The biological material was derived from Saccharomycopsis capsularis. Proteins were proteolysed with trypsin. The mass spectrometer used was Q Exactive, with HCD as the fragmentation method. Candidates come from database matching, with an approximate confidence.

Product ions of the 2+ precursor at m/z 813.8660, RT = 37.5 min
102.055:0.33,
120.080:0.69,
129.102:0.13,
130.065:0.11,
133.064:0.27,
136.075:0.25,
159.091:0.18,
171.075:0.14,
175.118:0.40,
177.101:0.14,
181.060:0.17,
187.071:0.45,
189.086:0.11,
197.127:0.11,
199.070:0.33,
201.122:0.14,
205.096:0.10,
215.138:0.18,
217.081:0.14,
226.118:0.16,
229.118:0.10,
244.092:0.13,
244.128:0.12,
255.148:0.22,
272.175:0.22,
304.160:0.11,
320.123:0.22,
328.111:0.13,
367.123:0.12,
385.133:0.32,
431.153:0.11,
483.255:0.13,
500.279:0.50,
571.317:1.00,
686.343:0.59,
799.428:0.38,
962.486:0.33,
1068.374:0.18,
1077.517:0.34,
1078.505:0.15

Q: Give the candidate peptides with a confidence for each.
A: ESEGFDYLDAPVER
Posterior probability: 0.99

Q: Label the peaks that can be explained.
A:
a1 102.055
imm. F 120.080
imm. Y 136.075
y1 175.118
GF-CO internal 177.101
EG internal 187.071
a2 189.086
PV internal 197.127
b2-H2O 199.070
LD-CO internal 201.122
GF internal 205.096
b2 217.081
LD internal 229.118
y2 304.160
GFD internal 320.123
b3-H2O 328.111
b4-H2O 385.133
y4-NH3 483.255
y4 500.279
y5 571.317
y6 686.343
y7 799.428
y8 962.486
y9 1077.517

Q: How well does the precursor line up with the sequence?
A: Calculated m/z 813.8677 implies an error of -2.1 ppm.

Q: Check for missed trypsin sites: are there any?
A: None were missed.